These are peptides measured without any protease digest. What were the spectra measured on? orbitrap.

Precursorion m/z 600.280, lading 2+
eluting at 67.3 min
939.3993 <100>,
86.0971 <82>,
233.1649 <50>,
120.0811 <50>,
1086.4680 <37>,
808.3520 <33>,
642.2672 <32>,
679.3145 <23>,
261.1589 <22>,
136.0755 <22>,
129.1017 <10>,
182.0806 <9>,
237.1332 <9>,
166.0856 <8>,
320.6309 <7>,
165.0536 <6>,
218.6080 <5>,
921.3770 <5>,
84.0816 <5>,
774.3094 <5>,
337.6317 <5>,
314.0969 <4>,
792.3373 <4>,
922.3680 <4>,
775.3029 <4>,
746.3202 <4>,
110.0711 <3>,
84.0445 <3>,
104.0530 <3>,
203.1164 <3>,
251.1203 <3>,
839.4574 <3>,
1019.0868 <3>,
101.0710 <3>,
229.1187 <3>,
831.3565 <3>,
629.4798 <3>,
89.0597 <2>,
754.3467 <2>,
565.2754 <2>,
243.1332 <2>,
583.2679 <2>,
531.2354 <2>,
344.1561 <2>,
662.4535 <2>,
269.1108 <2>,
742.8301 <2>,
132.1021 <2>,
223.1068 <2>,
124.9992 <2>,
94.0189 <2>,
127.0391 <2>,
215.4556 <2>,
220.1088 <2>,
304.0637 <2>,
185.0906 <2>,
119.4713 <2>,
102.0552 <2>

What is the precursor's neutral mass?
Neutral mass = 2 × (m/z − 1.00728) = 1198.545 Da.

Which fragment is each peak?
y1 +F (166.0856), y4 +RNE (565.2754), y5 +N (679.3145), y6 +E (808.3520), y7 +M (939.3993), y8 +F (1086.4680), b2 +IF (261.1589), y7-H2O (921.3770), y7-NH3 (922.3680), a2 (233.1649), int(MENR) (531.2354), Imm-E-H2O (84.0445), Imm-L/I (86.0971), Imm-E (102.0552), Imm-M (104.0530), Imm-F (120.0811)

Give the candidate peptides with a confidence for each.
IFMENRNEF
Reliability: 0.99

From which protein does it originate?
Long-chain fatty acid transport protein 4 (SLC27A4, Q6P1M0), residues 131 to 139.

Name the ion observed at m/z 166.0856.
The peak at m/z 166.0856 is y1: the last residue (F), charge 1+.